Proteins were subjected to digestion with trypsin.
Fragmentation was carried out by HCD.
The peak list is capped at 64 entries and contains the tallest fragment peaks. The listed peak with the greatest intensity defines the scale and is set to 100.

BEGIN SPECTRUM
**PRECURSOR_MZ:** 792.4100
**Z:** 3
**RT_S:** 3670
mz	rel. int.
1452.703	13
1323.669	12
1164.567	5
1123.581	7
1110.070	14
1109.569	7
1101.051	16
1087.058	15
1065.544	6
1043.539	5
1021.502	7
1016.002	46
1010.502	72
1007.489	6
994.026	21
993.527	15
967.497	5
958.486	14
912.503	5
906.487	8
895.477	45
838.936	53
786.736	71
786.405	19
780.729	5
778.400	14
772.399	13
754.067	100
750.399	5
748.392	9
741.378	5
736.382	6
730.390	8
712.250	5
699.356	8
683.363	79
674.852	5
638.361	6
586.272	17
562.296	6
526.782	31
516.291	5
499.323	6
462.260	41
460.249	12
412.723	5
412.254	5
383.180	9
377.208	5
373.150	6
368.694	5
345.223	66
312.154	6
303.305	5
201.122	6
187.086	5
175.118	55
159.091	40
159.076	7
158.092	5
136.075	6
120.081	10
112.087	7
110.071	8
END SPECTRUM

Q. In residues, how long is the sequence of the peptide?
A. The peptide is 21 residues long.

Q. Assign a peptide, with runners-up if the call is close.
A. DAWGRLPVDLAEELGHRDVAR
P(correct): 99%

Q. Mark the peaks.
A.
* 110.071 = imm. H
* 112.087 = imm. R-NH3
* 158.092 = y1-NH3
* 159.076 = a2
* 159.091 = imm. W
* 175.118 = y1
* 312.154 = internal PVD
* 345.223 = y3
* 368.694 = y6-NH3 2+
* 373.150 = b3
* 377.208 = y6 2+
* 460.249 = y4
* 462.260 = y8 2+
* 526.782 = y9 2+
* 562.296 = b10 2+
* 586.272 = b5
* 674.852 = y12-NH3 2+
* 683.363 = y12 2+
* 699.356 = b6
* 730.390 = y19 3+
* 736.382 = y6-NH3
* 754.067 = y20 3+
* 778.400 = b7-H2O
* 786.405 = precursor-H2O 3+
* 786.736 = precursor-NH3 3+
* 838.936 = y15 2+
* 895.477 = b8
* 906.487 = y8-NH3
* 958.486 = b17 2+
* 993.527 = y18-NH3 2+
* 994.026 = y18-NH3 2+ isotope
* 1007.489 = b18-NH3 2+
* 1010.502 = b9
* 1016.002 = b18 2+
* 1065.544 = b19 2+
* 1101.051 = b20 2+
* 1123.581 = b10
* 1164.567 = y10-NH3
* 1323.669 = b12
* 1452.703 = b13